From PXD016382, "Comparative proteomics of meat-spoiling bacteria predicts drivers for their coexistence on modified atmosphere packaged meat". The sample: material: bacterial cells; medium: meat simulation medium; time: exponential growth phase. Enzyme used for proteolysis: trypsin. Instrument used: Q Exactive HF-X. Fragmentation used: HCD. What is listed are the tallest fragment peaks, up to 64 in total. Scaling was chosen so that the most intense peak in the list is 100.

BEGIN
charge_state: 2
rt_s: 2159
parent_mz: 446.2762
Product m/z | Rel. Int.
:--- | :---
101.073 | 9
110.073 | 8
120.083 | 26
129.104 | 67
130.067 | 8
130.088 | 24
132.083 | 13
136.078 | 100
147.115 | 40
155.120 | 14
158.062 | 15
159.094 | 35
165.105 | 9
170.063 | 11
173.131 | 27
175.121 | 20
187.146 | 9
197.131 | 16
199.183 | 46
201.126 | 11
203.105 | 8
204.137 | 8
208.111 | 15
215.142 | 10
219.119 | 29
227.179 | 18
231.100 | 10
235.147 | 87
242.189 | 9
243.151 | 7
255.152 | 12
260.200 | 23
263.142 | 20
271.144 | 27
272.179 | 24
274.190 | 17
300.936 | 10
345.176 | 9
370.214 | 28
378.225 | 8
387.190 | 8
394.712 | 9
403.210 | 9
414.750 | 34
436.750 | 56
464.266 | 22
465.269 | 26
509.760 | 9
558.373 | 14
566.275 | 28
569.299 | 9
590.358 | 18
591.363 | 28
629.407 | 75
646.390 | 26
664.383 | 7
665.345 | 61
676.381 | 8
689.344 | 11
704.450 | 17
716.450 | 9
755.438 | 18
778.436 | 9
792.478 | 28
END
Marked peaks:
* 147.115 = y1 +K
* 260.200 = y2 +I
* 629.407 = y6
* 263.142 = b2 +VY
* 130.088 = y1-17
* 235.147 = a2
* 136.078 = imm Y
Putative IDs:
1. VYAAQVIK - 0.85
Formula: C42H70N10O11; Mass error: +17.1 ppm; Intensity explained: 26%; Bonds covered: 3 of 7; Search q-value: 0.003; Protein match: Serine hydroxymethyltransferase (glyA, A0ABM9V107); Location: 279-286; Observed mass: 890.538 Da